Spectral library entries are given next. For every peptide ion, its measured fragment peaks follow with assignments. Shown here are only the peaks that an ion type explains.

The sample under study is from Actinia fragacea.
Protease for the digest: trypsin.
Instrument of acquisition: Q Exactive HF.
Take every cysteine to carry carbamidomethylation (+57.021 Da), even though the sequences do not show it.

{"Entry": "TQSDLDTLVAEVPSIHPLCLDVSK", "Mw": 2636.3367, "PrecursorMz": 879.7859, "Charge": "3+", "mz": [101.071,110.071,129.102,147.112,201.086,202.117,212.102,230.112,234.144,274.120,300.153,312.154,317.145,330.165,333.212,413.237,414.159,429.232,432.170,435.232,660.280,683.359,721.351,732.892,797.405,832.931,856.399,874.412,882.464,893.449,931.487,989.527,1068.548,1204.618,1268.656,1365.713,1464.764,1465.773,1593.804,1664.854,1763.930], "ab": [53,56,58,80,116,83,56,740,171,77,241,74,92,91,109,64,63,68,164,66,62,367,53,102,51,240,60,66,108,71,538,75,155,99,69,999,78,92,63,190,83], "assignment": ["Q immonium","H immonium","y1-H2O","y1","internal AE","a2","b2-H2O","b2","y2","internal LC","internal VAE","internal LDT-H2O","b3","internal LDT","y3","internal LVAE","b4-H2O","internal DTLV","b4","internal PSIH","b6","y12^2","y6","y13^2","y14^2","y15^2","b8-H2O","b8","y16^2","b17-H2O^2","y8","y18^2","y9","y22^2","y11","y12","y13","y13 13C","y14","y15","y16"]}
Confidence: 0.99

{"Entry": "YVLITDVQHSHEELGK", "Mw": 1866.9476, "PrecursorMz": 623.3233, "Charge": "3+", "mz": [101.071,110.071,129.102,130.086,136.075,147.112,199.179,204.134,215.138,217.081,227.174,235.143,263.138,317.217,376.222,429.233,446.261,582.291,639.802,681.321,690.327,712.358,737.859,746.869,747.367,794.404,799.387,803.411,936.448,1047.470,1163.576], "ab": [53,73,109,46,999,138,246,135,95,51,125,888,387,88,87,45,45,76,64,48,331,42,41,121,155,60,97,320,136,80,47], "assignment": ["Q immonium","H immonium","y1-H2O","y1-NH3","Y immonium","y1","internal LI-CO","y2","internal IT","internal TD","internal LI","a2","b2","y3","b3","y4-NH3","y4","y10^2","y11^2","y12-H2O^2","y12^2","y6","y13-H2O^2","y13^2","y13^2 13C","y14-H2O^2","y7","y14^2","y8","y9-NH3","y10"]}
Confidence: 0.99

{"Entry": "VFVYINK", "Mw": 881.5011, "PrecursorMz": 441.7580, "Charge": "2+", "mz": [120.080,129.102,130.086,136.075,147.112,219.148,235.143,243.145,244.128,247.143,249.158,261.154,263.137,277.153,374.238,391.193,410.205,520.273,537.300,636.367,783.437], "ab": [999,236,67,202,197,845,102,32,97,330,69,484,153,49,210,59,65,96,344,335,173], "assignment": ["F immonium","y1-H2O","y1-NH3","Y immonium","y1","a2","internal VY-CO","y2-H2O","y2-NH3","b2","internal YI-CO","y2","internal VY","internal YI","y3","internal YIN","internal FVY","y4-NH3","y4","y5","y6"]}
Confidence: 0.99

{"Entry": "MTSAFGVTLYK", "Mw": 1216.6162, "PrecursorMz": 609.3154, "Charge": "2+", "mz": [104.053,120.081,129.102,130.086,136.076,147.112,205.100,215.085,233.095,240.134,258.144,302.116,310.175,373.154,423.259,524.307,680.396,827.465,898.496,985.533,1086.581], "ab": [785,999,720,210,442,489,807,223,478,122,162,257,321,172,130,342,571,513,186,558,278], "assignment": ["M immonium","F immonium","y1-H2O","y1-NH3","Y immonium","y1","a2","b2-H2O","b2","internal GVT-H2O","internal GVT","b3-H2O","y2","b4-H2O","y3","y4","y6","y7","y8","y9","y10"]}
Confidence: 0.99